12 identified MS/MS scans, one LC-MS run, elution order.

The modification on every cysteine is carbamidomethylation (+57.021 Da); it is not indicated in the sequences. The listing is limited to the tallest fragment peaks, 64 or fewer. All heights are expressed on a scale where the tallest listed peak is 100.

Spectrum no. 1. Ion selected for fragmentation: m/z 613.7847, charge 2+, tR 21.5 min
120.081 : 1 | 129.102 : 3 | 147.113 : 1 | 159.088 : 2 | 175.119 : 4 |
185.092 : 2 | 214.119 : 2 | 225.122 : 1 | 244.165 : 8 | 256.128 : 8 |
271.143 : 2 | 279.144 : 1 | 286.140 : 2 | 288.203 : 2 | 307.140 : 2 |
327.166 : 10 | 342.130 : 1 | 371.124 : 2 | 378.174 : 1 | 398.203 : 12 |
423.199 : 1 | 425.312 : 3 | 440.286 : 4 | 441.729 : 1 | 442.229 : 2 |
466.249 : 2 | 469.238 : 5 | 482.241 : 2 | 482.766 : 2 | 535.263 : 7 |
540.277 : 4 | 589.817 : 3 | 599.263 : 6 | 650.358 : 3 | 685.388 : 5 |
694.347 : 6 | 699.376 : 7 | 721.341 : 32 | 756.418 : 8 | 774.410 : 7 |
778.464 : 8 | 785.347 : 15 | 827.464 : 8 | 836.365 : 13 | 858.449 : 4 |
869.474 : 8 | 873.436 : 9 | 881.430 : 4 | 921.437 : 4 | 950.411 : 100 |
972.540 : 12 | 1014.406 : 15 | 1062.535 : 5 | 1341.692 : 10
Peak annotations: 175.12 is y1, 599.26 is y4, 785.35 is y5, 1014.41 is y7, 442.23 is b4, 535.26 is y4-CH4SO, 721.34 is y5-CH4SO, 836.37 is y6-CH4SO, 950.41 is y7-CH4SO
Top candidate: LVNDWNYM[+15.9949]R (highly likely)

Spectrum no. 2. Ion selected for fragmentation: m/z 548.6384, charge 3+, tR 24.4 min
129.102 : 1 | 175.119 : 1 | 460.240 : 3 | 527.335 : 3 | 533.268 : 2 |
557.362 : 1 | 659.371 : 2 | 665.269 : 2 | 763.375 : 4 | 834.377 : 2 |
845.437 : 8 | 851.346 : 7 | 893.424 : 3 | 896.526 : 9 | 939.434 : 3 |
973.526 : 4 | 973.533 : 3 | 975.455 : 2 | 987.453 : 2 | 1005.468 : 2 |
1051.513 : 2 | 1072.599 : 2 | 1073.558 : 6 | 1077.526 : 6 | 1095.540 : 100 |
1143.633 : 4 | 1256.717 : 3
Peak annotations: 460.24 is y4, 659.37 is y6, 845.44 is y8, 973.53 is y9, 1072.60 is y10, 1143.63 is y11, 1256.72 is y12, 129.10 is y1-H2O
Top candidate: [-17.0265]-QYLIAVKGEAKPTDK (highly likely)

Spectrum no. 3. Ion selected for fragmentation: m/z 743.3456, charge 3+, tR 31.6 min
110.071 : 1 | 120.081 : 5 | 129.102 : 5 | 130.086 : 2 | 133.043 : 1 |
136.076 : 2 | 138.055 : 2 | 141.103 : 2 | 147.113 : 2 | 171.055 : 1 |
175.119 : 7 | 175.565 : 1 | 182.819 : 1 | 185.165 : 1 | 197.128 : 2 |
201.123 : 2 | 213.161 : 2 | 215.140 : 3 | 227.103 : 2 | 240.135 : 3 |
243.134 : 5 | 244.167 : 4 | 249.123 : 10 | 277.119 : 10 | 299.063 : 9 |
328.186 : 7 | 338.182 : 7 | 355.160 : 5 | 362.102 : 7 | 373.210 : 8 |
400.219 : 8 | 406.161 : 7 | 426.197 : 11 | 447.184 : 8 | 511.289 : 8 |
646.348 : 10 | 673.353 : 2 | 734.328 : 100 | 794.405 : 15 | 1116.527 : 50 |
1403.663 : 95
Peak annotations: 175.12 is y1, 338.18 is y2, 734.33 is y12²⁺, 277.12 is b2, 406.16 is b3, 1403.66 is y12-CH4SO, 249.12 is a2, 120.08 is F immonium, 136.08 is Y immonium
Top candidate: FEELEIPADM[+15.9949]QDKAQEYR (highly likely)

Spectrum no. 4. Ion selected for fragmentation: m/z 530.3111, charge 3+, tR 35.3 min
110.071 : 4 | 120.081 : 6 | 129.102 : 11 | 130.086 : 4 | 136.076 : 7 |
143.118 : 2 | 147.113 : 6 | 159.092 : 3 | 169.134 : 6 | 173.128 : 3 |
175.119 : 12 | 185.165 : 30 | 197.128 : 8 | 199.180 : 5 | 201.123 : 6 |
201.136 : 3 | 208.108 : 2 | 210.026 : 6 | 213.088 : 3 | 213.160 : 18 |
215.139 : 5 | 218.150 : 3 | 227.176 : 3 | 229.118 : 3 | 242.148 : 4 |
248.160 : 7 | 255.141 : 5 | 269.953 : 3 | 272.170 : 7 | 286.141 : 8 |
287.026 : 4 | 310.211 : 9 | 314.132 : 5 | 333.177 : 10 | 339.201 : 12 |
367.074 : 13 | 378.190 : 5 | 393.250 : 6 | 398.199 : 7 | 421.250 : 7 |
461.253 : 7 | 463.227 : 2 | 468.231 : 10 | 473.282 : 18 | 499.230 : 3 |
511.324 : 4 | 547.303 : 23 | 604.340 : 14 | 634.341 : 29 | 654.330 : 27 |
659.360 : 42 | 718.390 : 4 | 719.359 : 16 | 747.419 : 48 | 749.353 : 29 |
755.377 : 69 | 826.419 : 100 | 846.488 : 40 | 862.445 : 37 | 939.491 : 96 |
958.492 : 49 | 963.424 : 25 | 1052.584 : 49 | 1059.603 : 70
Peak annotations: 175.12 is y1, 272.17 is y2, 654.33 is y6, 755.38 is y7, 378.19 is y7²⁺, 826.42 is y8, 939.49 is y9, 1052.58 is y10, 213.16 is b2, 255.14 is y2-NH3, 461.25 is y9-H2O²⁺, 421.25 is b4-NH3, 185.17 is a2, 169.13 is internal PV-CO, 197.13 is internal PV, 199.18 is internal LL-CO, 227.18 is internal LL, 242.15 is internal LQ, 310.21 is internal PVL, 339.20 is internal LQP, 110.07 is H immonium
Top candidate: VLQPVLLATSASHPR (almost certain)

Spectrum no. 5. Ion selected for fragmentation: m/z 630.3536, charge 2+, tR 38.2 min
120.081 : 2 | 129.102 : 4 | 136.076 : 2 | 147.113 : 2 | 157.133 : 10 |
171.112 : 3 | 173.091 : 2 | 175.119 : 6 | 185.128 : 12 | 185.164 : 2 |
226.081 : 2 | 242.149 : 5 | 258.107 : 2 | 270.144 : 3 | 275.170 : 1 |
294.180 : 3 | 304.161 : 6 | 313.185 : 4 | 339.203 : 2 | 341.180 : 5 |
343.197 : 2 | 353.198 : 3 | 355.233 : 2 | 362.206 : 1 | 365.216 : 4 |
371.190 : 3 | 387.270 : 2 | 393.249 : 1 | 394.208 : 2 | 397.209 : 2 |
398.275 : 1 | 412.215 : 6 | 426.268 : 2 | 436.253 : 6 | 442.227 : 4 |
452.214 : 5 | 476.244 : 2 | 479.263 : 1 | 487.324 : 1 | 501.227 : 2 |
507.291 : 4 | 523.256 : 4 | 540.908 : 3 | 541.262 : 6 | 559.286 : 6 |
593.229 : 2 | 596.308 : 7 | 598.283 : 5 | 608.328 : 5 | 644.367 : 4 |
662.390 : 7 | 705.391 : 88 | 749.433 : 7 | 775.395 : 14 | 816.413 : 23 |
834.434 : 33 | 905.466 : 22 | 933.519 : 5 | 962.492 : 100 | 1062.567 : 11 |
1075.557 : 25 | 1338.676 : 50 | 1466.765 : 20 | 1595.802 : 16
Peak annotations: 147.11 is y1, 294.18 is y2, 365.22 is y3, 436.25 is y4, 507.29 is y5, 705.39 is y7, 353.20 is y7²⁺, 834.43 is y8, 905.47 is y9, 962.49 is y10, 185.13 is b2, 355.23 is b4, 426.27 is b5, 129.10 is y1-H2O, 816.41 is y8-H2O, 157.13 is a2, 398.28 is a5, 171.11 is internal LG, 173.09 is internal TA, 242.15 is internal LGA, 258.11 is internal GAE, 270.14 is internal PTA, 341.18 is internal PTAA, 371.19 is internal LGAE, 412.22 is internal PTAAA, 559.29 is internal PTAAAF, 120.08 is F immonium
Top candidate: ALLGAEPTAAAFK (almost certain)

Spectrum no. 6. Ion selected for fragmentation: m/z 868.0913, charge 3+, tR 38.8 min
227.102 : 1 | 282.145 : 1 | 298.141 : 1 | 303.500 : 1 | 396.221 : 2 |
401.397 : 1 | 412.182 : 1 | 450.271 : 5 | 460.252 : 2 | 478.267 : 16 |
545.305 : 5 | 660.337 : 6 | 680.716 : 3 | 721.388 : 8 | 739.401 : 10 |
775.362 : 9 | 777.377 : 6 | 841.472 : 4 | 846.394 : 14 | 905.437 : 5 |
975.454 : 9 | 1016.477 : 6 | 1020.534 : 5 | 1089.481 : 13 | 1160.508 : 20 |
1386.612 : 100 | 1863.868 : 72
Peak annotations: 545.31 is y5, 660.34 is y6, 775.36 is y7, 846.39 is y8, 975.45 is y9, 1089.48 is y10, 1160.51 is y11, 1386.61 is y13, 1863.87 is y18, 739.40 is b8, 1020.53 is b11, 721.39 is b8-H2O, 227.10 is internal PE, 282.15 is internal PPS, 298.14 is internal PEA, 412.18 is internal PEAN, 478.27 is internal PPSPV
Top candidate: VTIEGPAAPPSPVPEANEADDEAVAR (highly likely)

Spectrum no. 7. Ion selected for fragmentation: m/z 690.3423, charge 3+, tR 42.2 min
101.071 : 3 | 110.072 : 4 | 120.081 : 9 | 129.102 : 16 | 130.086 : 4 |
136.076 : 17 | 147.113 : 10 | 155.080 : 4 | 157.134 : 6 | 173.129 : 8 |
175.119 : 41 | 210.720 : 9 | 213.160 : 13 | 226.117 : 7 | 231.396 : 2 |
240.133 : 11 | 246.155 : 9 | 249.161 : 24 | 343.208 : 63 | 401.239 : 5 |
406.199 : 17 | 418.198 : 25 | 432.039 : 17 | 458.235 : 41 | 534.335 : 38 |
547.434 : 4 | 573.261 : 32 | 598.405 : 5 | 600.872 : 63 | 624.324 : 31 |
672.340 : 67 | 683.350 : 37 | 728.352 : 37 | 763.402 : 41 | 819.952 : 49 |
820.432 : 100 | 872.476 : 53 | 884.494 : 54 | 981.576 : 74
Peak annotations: 175.12 is y1, 246.16 is y2, 343.21 is y3, 458.24 is y4, 573.26 is y5, 672.34 is y6, 406.20 is b3, 249.16 is a2, 136.08 is Y immonium
Top candidate: YIEPLPTNPDGTVVDDPAR (highly likely)

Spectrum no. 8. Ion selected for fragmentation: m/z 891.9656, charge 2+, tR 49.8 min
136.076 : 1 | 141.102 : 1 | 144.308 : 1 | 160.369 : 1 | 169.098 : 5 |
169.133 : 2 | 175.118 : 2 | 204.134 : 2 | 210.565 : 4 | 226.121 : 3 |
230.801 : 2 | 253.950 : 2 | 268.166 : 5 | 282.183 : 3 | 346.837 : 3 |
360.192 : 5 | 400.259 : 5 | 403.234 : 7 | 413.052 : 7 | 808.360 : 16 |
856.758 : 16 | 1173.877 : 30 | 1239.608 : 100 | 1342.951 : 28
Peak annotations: 175.12 is y1, 808.36 is y7, 1239.61 is y11, 169.10 is b2, 268.17 is b3, 141.10 is a2, 360.19 is internal PVY, 136.08 is Y immonium
Top candidate: APVYIGFVKEEGFGNR (highly likely)

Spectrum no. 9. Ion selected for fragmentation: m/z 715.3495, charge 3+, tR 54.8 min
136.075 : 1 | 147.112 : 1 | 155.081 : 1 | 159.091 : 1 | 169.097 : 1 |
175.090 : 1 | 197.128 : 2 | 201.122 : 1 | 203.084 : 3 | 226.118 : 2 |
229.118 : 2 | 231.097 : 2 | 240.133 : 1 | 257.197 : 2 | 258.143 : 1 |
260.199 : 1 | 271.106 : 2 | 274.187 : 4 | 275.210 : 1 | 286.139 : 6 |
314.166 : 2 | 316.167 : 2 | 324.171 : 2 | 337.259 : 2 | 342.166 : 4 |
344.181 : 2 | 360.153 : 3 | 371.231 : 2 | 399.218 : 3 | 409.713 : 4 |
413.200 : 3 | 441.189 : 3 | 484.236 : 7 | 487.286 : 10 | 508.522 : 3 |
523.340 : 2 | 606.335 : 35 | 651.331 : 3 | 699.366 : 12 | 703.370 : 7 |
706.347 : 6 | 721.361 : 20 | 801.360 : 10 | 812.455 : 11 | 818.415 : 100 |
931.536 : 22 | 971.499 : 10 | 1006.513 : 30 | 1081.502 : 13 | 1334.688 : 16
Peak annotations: 606.34 is y5, 721.36 is y6, 818.42 is y7, 409.71 is y7²⁺, 1334.69 is y12, 971.50 is y17²⁺, 203.08 is b2, 316.17 is b3, 484.24 is b4-H2O, 1081.50 is b10-H2O, 175.09 is a2, 197.13 is internal VP, 360.15 is internal PDF, 159.09 is W immonium
Top candidate: MAIWGNHSTTQVPDFVNAR (highly likely)

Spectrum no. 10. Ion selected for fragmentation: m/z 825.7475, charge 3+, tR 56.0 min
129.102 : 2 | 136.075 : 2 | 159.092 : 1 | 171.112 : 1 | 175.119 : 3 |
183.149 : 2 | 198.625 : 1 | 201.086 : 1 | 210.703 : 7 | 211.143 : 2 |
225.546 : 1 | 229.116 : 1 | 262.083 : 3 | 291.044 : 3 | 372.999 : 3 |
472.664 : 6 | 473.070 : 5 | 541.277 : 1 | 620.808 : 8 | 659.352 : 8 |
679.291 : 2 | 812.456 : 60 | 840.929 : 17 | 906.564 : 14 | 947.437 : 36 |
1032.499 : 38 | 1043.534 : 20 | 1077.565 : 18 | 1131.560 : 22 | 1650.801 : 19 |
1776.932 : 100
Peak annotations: 175.12 is y1, 812.46 is y8, 1043.53 is y10, 171.11 is b2, 1032.50 is b9, 1131.56 is b10, 136.08 is Y immonium
Top candidate: AVNDRYEALVEATCAPEAGAVLR (highly likely)

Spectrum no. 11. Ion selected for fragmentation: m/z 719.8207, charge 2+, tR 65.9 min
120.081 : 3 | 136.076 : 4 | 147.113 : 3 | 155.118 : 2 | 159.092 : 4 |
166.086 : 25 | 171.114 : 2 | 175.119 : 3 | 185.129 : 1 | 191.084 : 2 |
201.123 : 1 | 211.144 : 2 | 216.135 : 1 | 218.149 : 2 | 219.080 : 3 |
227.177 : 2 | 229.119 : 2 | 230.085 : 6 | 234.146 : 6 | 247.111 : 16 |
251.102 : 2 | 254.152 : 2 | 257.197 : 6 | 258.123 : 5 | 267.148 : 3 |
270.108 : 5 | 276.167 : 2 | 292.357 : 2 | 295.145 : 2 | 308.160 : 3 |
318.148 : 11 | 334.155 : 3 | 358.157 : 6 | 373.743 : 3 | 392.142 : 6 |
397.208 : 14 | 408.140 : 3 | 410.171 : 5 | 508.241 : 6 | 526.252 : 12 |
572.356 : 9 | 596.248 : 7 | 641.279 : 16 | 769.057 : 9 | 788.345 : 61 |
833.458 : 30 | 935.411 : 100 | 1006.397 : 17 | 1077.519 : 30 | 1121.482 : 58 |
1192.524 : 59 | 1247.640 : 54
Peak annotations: 147.11 is y1, 234.15 is y2, 397.21 is y3, 526.25 is y4, 641.28 is y5, 788.35 is y6, 935.41 is y7, 1121.48 is y8, 1192.52 is y9, 247.11 is b2, 318.15 is b3, 216.14 is y2-H2O, 508.24 is y4-H2O, 254.15 is b3-CH4SO, 191.08 is internal M[+15.9949]A-CO, 219.08 is internal M[+15.9949]A, 251.10 is internal YS, 258.12 is internal AW, 267.15 is internal FF-CO, 295.15 is internal FF, 334.16 is internal WF, 392.14 is internal FDE, 408.14 is internal DEY, 410.17 is internal FFD, 596.25 is internal WFFD, 120.08 is F immonium, 136.08 is Y immonium, 159.09 is W immonium
Top candidate: VM[+15.9949]AWFFDEYSK (almost certain)

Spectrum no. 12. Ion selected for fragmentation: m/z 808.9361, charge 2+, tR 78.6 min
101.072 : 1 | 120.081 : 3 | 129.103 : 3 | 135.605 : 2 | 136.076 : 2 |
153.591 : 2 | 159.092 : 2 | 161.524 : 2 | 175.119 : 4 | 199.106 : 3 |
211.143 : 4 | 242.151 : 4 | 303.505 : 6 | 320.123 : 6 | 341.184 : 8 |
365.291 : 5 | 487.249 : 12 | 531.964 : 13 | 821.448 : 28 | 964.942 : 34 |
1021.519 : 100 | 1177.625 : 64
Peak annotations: 175.12 is y1, 821.45 is y7, 1021.52 is y9, 1177.63 is y11, 211.14 is b2, 199.11 is internal PT, 101.07 is Q immonium, 120.08 is F immonium
Top candidate: LPTQGVEAFLAESVR (highly likely)

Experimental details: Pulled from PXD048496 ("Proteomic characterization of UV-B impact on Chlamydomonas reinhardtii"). The origin of the sample is Chlamydomonas reinhardtii. The sample: material: cells, membrane-enriched pellet; treatment: UV-B; time: 16 h; medium: High Salt Medium. Peptides were generated by digestion with trypsin. The peptides were measured on Q Exactive HF.